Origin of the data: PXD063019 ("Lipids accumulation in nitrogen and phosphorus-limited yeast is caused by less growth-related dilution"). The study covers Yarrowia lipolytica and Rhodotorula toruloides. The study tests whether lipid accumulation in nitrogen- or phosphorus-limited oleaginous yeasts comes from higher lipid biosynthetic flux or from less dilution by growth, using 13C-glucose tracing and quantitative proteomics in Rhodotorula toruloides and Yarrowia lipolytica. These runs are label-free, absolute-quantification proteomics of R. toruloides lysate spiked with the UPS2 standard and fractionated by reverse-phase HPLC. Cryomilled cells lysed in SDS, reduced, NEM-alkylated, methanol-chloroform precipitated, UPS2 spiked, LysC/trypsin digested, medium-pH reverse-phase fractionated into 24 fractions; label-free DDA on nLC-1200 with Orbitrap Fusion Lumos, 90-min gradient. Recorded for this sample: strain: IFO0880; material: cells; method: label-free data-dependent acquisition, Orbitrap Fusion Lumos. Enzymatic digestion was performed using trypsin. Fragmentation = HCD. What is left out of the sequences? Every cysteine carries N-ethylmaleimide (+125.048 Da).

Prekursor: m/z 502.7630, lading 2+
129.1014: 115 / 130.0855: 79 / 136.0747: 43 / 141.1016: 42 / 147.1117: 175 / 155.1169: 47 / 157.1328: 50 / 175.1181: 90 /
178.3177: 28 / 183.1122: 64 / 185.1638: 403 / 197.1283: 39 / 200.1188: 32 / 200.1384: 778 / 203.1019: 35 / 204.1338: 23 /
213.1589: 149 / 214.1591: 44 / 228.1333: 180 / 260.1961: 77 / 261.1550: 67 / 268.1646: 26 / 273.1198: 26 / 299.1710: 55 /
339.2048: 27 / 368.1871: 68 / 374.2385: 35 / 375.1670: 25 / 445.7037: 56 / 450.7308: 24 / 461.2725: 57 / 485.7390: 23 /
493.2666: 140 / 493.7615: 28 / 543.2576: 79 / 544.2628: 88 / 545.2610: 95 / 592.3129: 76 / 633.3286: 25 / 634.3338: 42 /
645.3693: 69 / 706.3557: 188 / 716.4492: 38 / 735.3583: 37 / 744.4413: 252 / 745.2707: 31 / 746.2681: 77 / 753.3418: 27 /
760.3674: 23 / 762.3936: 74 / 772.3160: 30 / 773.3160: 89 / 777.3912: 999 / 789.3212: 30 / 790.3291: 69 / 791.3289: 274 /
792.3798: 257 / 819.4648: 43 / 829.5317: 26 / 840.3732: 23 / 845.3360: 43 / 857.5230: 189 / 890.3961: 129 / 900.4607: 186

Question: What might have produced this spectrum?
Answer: NIANMSLGGK
How sure: 99%
Alternatives: none found

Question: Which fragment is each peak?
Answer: 129.1014 -> y1-H2O, 130.0855 -> y1-NH3, 147.1117 -> y1, 200.1384 -> a2, 204.1338 -> y2, 228.1333 -> b2, 261.1550 -> y3, 299.1710 -> b3, 374.2385 -> y4, 461.2725 -> y5, 493.7615 -> precursor-H2O²⁺, 592.3129 -> y6, 706.3557 -> y7, 760.3674 -> y8-NH3, 777.3912 -> y8